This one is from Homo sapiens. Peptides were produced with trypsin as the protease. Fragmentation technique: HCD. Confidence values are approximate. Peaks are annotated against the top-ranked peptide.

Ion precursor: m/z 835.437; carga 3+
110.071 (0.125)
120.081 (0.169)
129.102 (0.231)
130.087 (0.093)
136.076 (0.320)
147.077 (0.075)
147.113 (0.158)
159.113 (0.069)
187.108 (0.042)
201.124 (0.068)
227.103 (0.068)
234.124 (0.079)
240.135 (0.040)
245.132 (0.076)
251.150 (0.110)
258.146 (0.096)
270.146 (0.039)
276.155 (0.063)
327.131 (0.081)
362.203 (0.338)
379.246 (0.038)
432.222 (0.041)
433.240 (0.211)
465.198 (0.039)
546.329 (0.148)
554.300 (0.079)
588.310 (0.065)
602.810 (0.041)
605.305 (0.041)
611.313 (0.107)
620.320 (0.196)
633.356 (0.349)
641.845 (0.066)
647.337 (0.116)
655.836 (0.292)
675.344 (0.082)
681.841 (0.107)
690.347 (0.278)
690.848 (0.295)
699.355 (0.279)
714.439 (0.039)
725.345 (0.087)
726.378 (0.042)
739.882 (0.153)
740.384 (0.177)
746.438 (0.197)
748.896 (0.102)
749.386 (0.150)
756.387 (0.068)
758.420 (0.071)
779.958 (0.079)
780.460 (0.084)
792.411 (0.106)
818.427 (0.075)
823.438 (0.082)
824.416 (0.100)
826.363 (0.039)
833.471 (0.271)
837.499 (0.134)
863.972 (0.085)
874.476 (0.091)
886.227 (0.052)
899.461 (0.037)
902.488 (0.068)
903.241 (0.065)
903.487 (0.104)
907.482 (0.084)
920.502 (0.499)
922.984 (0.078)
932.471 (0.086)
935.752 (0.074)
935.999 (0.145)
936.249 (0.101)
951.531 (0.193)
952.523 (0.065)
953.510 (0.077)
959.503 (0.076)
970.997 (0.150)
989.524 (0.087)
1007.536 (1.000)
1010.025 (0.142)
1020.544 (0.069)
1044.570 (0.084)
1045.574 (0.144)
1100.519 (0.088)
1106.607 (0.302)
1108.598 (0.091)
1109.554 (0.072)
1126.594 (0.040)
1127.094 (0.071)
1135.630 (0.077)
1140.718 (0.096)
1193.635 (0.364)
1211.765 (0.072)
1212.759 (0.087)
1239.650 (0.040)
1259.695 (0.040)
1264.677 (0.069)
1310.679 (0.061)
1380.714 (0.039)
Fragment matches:
y1 +K 147.113
y3 +SQ 362.203
y4 +A 433.240
y5 +L 546.329
y6 +S 633.356
y7 +L 746.438
y8 +S 833.471
y9 +S 920.502
y10 +S 1007.536
y11 +V 1106.607
y12 +S 1193.635
y13 +A 1264.677
b3 +KLH 379.246
b9 951.531
b12 +SSN 1239.650
b12^2+ 620.320
b13 +A 1310.679
b13^2+ 655.836
b14^2+ +S 699.355
b15^2+ +V 748.896
b16^2+ +S 792.411
y1-H2O 129.102
y1-NH3 130.087
y2-NH3 258.146
y9-H2O 902.488
y9-NH3 903.487
y10-H2O 989.524
y12-H2O^2+ 588.310
b10-H2O 1020.544
b11-H2O^2+ 554.300
b12-H2O^2+ 611.313
b14-H2O^2+ 690.347
b14-NH3^2+ 690.848
b15-H2O^2+ 739.882
b15-NH3^2+ 740.384
int SV-CO 159.113
int SV 187.108
int SL 201.124
int LH 251.150
imm H 110.071
Leading candidate: KLHLGSSLDSSNASVSSSLSLASQK with an M+1 precursor (fairly high)
Chemical formula: C104H179N31O40
Calculated monoisotopic mass: 2502.2926 Da
Explained intensity: 60%
Cleavages seen: 14 of 24
Protein: Calcium/calmodulin-dependent protein kinase type 1D (CAMK1D, Q8IU85)
Species: Homo sapiens
Order taken from the database: K1-H3, L4-D9, S10-N12, S23-Q24